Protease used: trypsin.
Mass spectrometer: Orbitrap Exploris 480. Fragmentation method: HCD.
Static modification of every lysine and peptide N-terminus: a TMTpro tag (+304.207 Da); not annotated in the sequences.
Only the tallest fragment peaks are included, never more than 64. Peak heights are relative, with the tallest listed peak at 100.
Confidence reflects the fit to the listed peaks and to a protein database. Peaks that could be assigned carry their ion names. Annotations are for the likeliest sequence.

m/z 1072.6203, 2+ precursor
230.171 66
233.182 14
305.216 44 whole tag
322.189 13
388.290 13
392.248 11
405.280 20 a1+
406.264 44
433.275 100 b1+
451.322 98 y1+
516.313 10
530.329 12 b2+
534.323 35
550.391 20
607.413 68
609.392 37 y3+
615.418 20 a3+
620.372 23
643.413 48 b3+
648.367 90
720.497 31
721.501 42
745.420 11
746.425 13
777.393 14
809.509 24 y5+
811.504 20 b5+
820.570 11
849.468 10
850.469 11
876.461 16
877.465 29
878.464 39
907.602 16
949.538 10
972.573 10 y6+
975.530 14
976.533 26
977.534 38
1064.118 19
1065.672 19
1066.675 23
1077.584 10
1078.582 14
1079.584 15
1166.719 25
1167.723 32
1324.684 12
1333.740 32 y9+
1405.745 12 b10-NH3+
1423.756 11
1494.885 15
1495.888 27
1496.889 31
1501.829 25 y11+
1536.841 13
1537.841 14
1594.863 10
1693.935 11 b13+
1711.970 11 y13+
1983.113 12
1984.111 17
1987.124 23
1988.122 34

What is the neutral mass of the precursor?
M = (m/z − 1.00728) × 2 = 2143.226 Da.

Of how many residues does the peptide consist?
Its length is 14 residues.

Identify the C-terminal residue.
It is lysine (K).

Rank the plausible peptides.
QPLPAPYTYSIGTK (confidence 99%)

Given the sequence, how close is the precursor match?
The calculated value is m/z 1072.6160, and the resulting error is +4.0 ppm.

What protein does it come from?
Tyrosine-protein phosphatase non-receptor type 23 (Ptpn23, Q6PB44), residues 937 to 950.

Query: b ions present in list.
b1, b2, b3, b5 and b13.